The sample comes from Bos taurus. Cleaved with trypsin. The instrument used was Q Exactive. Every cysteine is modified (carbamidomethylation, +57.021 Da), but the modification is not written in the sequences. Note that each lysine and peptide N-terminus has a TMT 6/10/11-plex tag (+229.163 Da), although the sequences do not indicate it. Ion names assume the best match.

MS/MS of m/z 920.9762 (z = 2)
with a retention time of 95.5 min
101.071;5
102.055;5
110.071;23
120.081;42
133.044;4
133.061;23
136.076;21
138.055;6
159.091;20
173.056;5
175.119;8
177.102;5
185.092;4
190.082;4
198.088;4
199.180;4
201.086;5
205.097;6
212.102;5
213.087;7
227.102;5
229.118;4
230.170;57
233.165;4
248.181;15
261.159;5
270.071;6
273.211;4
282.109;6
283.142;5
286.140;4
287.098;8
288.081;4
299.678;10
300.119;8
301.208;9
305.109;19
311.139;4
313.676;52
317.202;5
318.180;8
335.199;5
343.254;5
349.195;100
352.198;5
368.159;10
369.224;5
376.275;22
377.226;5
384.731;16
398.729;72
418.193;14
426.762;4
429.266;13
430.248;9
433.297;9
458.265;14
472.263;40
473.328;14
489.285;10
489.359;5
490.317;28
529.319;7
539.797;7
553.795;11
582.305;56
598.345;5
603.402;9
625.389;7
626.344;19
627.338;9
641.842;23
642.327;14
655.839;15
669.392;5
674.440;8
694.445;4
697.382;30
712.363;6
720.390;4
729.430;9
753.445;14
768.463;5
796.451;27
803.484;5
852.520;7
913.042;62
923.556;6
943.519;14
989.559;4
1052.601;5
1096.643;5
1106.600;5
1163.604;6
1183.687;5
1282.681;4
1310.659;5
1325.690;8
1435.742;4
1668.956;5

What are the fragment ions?
y1	133.061
y2	190.082
y3	305.109
y4	418.193
b3	489.285
b4	626.344
b5	697.382
b6	796.451
b7	943.519
b7^2	472.263
b8^2	553.795
b9	1163.604
b9^2	582.305
b10^2	655.839
y2-NH3	173.056
y3-H2O	287.098
y3-NH3	288.081
int LN[+0.9840]G	286.140
int AVF	318.180
int FYG	368.159
imm H	110.071
imm F	120.081
imm Y	136.076
whole tag	230.170

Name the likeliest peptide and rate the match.
GTTHAVFYGFLLN[+0.9840]GN [98%]

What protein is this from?
Protein HP-25 homolog 1 (Q2KIX7), residues 198 to 212; the same sequence is also encoded elsewhere (other genes: 1).

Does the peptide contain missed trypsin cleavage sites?
No missed cleavages.